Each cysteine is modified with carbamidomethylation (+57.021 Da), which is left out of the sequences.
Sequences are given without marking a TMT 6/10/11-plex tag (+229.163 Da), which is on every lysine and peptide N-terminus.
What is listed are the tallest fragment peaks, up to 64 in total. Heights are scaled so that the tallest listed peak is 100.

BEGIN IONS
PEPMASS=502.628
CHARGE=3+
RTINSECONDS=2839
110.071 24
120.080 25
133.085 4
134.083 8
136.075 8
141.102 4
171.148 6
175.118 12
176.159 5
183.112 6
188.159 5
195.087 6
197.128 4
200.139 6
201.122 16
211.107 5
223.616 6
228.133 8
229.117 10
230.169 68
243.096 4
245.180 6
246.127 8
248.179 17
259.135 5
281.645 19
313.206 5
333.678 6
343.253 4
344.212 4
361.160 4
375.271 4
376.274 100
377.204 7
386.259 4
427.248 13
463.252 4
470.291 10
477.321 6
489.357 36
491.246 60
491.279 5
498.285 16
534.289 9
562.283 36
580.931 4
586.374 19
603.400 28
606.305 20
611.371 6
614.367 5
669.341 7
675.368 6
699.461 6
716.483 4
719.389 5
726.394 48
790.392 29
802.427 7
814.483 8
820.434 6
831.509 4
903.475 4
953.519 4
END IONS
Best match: M[Oxidation]NALDLNLK (confidence 99%)
Modified residues: oxidation on M1
Observed mass: 1504.862 Da
Explained peaks:
int(LN-CO): 200.139
int(LD-CO): 201.122
int(LN): 228.133
int(LD): 229.117
cleaved tag: 230.169
y2^2+: 245.180
y1: 376.274
b1: 377.204
b2-CH4SO: 427.248
a2: 463.252
y2: 489.357
b2: 491.246
b3-CH4SO: 498.285
a3: 534.289
b3: 562.283
y3-NH3: 586.374
y3: 603.400
b4-CH4SO: 611.371
b4: 675.368
y4-NH3: 699.461
y4: 716.483
b5-CH4SO: 726.394
b5: 790.392
y5-NH3: 814.483
y5: 831.509
b6: 903.475
b7-CH4SO: 953.519

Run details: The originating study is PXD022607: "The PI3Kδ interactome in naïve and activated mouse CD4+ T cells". The specimen is from Mus musculus. Experimental condition: material: CD4+ T cell blasts; extract: streptavidin affinity purification; mixed: p110δ-AviTag vs control pull-down, unstimulated vs TCR-stimulated. Protease used: trypsin. Spectra were acquired by HCD fragmentation; the instrument was Q Exactive Plus.